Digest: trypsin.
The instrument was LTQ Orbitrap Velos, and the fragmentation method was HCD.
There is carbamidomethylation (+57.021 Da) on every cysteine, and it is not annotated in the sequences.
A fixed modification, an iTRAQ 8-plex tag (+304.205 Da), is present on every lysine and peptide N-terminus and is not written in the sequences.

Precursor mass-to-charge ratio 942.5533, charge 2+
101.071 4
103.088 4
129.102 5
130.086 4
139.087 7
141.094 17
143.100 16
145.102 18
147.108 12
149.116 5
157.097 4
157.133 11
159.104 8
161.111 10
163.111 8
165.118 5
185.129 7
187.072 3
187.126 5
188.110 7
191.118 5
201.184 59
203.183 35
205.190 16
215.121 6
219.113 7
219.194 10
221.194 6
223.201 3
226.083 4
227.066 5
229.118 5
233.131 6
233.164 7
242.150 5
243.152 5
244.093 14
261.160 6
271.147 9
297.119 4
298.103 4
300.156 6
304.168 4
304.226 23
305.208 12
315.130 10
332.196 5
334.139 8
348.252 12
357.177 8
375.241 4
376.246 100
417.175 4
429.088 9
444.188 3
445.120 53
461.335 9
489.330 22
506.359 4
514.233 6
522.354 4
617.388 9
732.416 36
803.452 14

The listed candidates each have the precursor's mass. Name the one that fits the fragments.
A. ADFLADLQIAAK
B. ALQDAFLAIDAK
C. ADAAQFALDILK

ALQDAFLAIDAK, listed as B.

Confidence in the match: secure, 99%
Peak labels: 522.354: y_2, 376.246: b_1, 489.330: b_2, 617.388: b_3, 732.416: b_4, 803.452: b_5, 348.252: a_1, 461.335: a_2, 300.156: internal AID, 315.130: internal QDA, 332.196: internal AFL, 334.139: internal DAF, 357.177: internal LQD, 101.071: imm Q, 305.208: whole tag